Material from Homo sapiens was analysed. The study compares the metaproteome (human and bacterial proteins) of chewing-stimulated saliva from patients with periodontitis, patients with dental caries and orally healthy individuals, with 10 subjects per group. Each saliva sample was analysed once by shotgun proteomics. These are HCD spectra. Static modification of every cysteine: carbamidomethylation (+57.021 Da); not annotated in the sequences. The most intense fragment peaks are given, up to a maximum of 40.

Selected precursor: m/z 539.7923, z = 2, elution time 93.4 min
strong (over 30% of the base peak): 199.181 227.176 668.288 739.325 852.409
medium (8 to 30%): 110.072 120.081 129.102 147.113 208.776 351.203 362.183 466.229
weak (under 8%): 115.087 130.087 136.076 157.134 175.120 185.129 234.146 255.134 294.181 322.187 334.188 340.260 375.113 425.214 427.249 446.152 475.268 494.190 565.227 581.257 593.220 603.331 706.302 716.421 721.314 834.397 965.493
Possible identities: {"LIIASDDGFK": "high"}
Modifications: none | Chemical formula: C49H79N11O16 | Mass error: -0.5 ppm | Residues whose order the peaks leave open: none
Assignments: 147.113: y1 | 294.181: y2 | 351.203: y3 | 466.229: y4 | 581.257: y5 | 668.288: y6 | 739.325: y7 | 852.409: y8 | 965.493: y9 | 227.176: b2 | 340.260: b3 | 129.102: y1-H2O | 130.087: y1-NH3 | 721.314: y7-H2O | 834.397: y8-H2O | 199.181: a2 | 157.134: int. IA-CO | 185.129: int. IA | 375.113: int. SDDG | 120.081: Imm-F